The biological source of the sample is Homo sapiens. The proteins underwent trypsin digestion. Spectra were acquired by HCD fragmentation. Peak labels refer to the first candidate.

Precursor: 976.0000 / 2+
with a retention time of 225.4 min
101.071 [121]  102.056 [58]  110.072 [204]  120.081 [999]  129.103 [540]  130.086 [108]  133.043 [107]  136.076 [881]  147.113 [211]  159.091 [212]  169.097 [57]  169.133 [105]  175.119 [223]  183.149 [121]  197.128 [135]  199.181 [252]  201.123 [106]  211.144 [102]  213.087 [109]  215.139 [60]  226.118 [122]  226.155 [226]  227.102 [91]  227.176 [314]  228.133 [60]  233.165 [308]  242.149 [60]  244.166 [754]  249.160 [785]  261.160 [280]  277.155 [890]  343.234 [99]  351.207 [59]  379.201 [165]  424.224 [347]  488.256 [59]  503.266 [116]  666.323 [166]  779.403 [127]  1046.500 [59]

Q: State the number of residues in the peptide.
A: 15 residues long.

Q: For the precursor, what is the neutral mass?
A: 1949.985 Da, which is the difference m/z − 1.00728 multiplied by 2.

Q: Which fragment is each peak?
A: y1 +K at 147.113 | y2 +P at 244.166 | y3 +V at 343.234 | y4 +C[+57.0215] at 503.266 | y5 +Y at 666.323 | y6 +L at 779.403 | b2 +YL at 277.155 | b3 +F at 424.224 | y1-H2O at 129.103 | y1-NH3 at 130.086 | y2-H2O at 226.155 | a2 at 249.160 | int. VP-CO at 169.133 | int. VP at 197.128 | int. LL-CO at 199.181 | int. LL at 227.176 | int. LF-CO at 233.165 | int. LF at 261.160 | int. NM[+15.9949]LL at 488.256 | Imm-F at 120.081 | Imm-C(cam) at 133.043 | Imm-Y at 136.076

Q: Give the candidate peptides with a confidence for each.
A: YLFLFNNM[+15.9949]LLYC[+57.0215]VPK - 99%

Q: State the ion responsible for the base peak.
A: The identity of the m/z 120.081 peak is Imm-F: the immonium ion of phenylalanine.